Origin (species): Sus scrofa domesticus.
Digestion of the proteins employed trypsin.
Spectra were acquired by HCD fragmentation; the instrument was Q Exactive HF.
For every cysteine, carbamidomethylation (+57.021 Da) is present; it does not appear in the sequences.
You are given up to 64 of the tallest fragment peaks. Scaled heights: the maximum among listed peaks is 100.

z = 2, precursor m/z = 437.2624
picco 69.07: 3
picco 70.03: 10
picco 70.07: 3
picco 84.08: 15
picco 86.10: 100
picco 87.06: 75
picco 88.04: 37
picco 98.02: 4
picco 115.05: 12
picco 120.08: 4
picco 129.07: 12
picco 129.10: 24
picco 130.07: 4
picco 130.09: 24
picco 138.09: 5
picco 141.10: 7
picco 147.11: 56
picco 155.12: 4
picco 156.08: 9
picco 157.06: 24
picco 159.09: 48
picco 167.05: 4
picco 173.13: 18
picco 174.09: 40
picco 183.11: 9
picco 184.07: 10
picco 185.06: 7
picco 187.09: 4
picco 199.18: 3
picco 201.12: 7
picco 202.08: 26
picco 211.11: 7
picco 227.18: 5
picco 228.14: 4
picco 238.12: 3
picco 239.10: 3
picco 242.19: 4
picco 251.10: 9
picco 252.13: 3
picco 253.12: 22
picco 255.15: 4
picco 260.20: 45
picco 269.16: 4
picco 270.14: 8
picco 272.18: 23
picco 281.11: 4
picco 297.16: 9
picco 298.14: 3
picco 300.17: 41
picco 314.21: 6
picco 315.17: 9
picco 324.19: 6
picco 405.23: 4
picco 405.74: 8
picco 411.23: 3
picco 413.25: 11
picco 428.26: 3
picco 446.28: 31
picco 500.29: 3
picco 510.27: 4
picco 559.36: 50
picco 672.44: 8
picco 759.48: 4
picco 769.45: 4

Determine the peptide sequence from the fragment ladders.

The neutral mass is 872.510 Da for the 2+ precursor at m/z 437.2624.

The y-ion series, read from the C-terminus, with a start of 19.018 (water plus a proton):
y1 147.11: +128.09 = K
y2 260.20: +113.09 = L/I
y3 446.28: +186.08 = W
y4 559.36: +113.08 = L/I
y5 672.44: +113.08 = L/I
y6 759.48: +87.04 = S
Intact peptide (MH+) less the final y ion: 114.04 = N

b ions: N-terminus first, starting mass one proton (1.007):
b2 202.08: +201.07 = tentatively N + S, order unknown
b3 315.17: +113.09 = L/I

The peptide assignment is NSILWIK, for which the calculated mass is 872.512 Da. Note that the steps do not separate L from I.

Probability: 99%
Peak assignments: 84.08 imm(K-NH3); 86.10 imm(L/I); 87.06 a1; 129.10 y1-H2O; 130.09 y1-NH3; 147.11 y1; 159.09 imm(W); 173.13 int(SI-CO); 174.09 a2; 183.11 int(SI-H2O); 184.07 b2-H2O; 185.06 b2-NH3; 199.18 int(IL-CO); 201.12 int(SI); 202.08 b2; 227.18 int(IL); 242.19 y2-H2O; 260.20 y2; 272.18 int(LW-CO); 297.16 b3-H2O; 298.14 b3-NH3; 300.17 int(LW); 314.21 int(SIL); 315.17 b3; 413.25 int(ILW); 446.28 y3; 500.29 int(SILW); 559.36 y4; 672.44 y5; 759.48 y6